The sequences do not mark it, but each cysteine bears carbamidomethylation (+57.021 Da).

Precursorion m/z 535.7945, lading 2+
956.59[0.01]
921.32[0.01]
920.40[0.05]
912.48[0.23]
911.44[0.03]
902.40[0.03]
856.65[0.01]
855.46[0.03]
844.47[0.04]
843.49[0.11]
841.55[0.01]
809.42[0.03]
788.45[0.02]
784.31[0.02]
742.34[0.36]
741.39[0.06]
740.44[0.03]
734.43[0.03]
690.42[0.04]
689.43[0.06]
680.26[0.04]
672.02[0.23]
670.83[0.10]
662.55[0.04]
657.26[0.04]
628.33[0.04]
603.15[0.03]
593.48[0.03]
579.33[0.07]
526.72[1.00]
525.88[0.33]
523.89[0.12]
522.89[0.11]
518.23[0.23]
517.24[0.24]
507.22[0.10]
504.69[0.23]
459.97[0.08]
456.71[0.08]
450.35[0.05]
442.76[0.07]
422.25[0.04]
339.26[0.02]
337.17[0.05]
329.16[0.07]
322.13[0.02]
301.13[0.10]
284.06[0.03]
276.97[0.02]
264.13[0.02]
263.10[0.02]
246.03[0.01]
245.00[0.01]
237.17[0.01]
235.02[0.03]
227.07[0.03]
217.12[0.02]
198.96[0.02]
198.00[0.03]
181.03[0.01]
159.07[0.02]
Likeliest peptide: GTGLYELWK[Label:2H(4)]
Probability correct: 99%
Mods: a SILAC label on K9
Theoretical neutral mass: 1069.5746 Da
Mass error: -0.1 ppm
Explained intensity: 46%
Cleavages seen: 8 of 8
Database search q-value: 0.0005
Neutral mass: 1069.574 Da
Peak assignments: 198.00 = b3-H2O, 301.13 = a4, 329.16 = b4, 337.17 = y2, 450.35 = y3, 456.71 = y7 2+, 507.22 = y8 2+, 526.72 = prec-H2O 2+, 579.33 = y4, 603.15 = b6-H2O, 734.43 = b7, 742.34 = y5, 855.46 = y6, 856.65 = y6 isotope, 902.40 = b8-H2O, 912.48 = y7, 920.40 = b8, 921.32 = b8 isotope

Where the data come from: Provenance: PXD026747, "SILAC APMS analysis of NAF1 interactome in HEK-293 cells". Species: Homo sapiens. Sample conditions: strain: Flp-In T-REx 293; material: cells; time: 3 h induction. Digestion enzyme: trypsin. Spectrometer: LTQ Orbitrap Elite. Fragment tolerance: 0.5 m/z.